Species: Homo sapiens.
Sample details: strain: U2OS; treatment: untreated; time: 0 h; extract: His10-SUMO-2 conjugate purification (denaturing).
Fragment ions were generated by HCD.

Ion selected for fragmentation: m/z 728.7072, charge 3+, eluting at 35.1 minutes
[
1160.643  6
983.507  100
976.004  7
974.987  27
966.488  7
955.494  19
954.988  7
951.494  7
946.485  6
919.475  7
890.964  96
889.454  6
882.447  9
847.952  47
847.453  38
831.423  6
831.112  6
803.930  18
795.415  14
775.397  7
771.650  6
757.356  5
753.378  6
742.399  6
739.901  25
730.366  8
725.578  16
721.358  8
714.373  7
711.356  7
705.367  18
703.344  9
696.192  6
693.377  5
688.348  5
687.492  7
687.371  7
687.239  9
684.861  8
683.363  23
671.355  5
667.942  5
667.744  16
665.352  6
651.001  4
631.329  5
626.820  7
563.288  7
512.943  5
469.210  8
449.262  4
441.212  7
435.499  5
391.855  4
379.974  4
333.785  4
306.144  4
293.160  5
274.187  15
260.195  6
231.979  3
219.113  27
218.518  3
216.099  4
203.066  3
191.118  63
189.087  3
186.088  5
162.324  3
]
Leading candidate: AFGQSSQLIQHQRVHYRE
Chance of being right: 0.99
PTMs: none
Theoretical neutral mass: 2183.0984 Da
Precursor error: +0.6 ppm
Intensity explained: 60%
Bond coverage: 9 of 17
Order not fixed by the main ion series: A1-F2, Q10-R13, V14-E18
Labelled peaks: 703.344 (y5), 626.820 (y9++), 683.363 (y10++), 739.901 (y11++), 803.930 (y12++), 847.453 (y13++), 890.964 (y14++), 954.988 (y15++), 983.507 (y16++), 219.113 (b2), 795.415 (y12-NH3++), 882.447 (y14-NH3++), 946.485 (y15-NH3++), 974.987 (y16-NH3++), 191.118 (a2), 186.088 (int. GQ), 216.099 (int. QS), 847.952 (y13++ M+1)